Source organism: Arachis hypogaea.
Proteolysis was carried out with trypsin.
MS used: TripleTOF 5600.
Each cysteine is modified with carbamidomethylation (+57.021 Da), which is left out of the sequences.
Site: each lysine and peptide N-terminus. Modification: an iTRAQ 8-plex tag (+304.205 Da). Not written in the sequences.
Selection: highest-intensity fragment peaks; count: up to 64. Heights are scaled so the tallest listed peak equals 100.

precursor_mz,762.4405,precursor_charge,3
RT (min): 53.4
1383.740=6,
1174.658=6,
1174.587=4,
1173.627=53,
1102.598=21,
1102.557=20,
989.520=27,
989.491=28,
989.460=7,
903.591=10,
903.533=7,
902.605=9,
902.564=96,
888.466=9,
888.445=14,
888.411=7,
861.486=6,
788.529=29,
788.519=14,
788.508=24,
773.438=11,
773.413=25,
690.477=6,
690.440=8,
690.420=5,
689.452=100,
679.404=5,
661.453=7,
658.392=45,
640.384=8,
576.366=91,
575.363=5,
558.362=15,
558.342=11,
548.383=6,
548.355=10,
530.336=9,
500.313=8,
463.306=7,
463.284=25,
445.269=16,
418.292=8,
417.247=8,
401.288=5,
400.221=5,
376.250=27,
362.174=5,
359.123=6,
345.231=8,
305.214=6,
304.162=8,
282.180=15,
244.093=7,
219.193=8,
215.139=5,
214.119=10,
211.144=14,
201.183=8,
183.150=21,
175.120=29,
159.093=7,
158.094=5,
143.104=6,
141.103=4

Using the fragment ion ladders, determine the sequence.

The precursor sits at m/z 762.4405 with charge 3+, so the neutral mass is 2284.300 Da.

y series, C-terminal end first, starting from the mass of water plus a proton (19.018):
y1 175.120: +156.102 = R
y2 304.162: +129.042 = E
y3 417.247: +113.085 = L/I
y4 530.336: +113.089 = L/I
y5 658.392: +128.056 = Q
y6 773.413: +115.021 = D
y7 888.445: +115.032 = D
y8 989.491: +101.046 = T
y10 1173.627: +184.136 = perhaps A + L/I (order unknown)
Step from the final y ion to the whole peptide (MH+): 1111.68 = an unassigned stretch

b series (read from the N-terminus; start 1.007, a proton):
b1 376.250: +375.243 = A with the terminal +304.21
b2 463.284: +87.034 = S
b3 576.366: +113.082 = L/I
b4 689.452: +113.086 = L/I
b5 788.519: +99.067 = V
b6 902.564: +114.045 = N

Between the cleavages of b 902.564 and y 1173.627, by the precursor mass: 210.12 = perhaps L/I + P (order unknown)

Sequence with mass gaps: ASLLVN(210.12 Da)(184.136 Da)TDDQLLER. L is written for L/I.

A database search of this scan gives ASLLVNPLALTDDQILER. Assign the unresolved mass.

The gap of 210.12 is PL, calculated 210.137.
The gap of 184.136 is AL, calculated 184.121.
Total: 2284.295 Da calculated, 2284.300 Da from the precursor.

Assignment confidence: very strong
Annotated peaks: 175.120 -> y1, 304.162 -> y2, 417.247 -> y3, 530.336 -> y4, 658.392 -> y5, 773.413 -> y6, 888.445 -> y7, 989.491 -> y8, 1173.627 -> y10, 1383.740 -> y12, 376.250 -> b1, 463.284 -> b2, 576.366 -> b3, 689.452 -> b4, 788.519 -> b5, 902.564 -> b6, 158.094 -> y1-NH3, 400.221 -> y3-NH3, 640.384 -> y5-H2O, 445.269 -> b2-H2O, 558.362 -> b3-H2O, 661.453 -> a4, 183.150 -> int PL-CO, 211.144 -> int PL, 214.119 -> int VN, 215.139 -> int LT, 244.093 -> int DQ, 282.180 -> int PLA, 359.123 -> int DDQ, 305.214 -> cleaved tag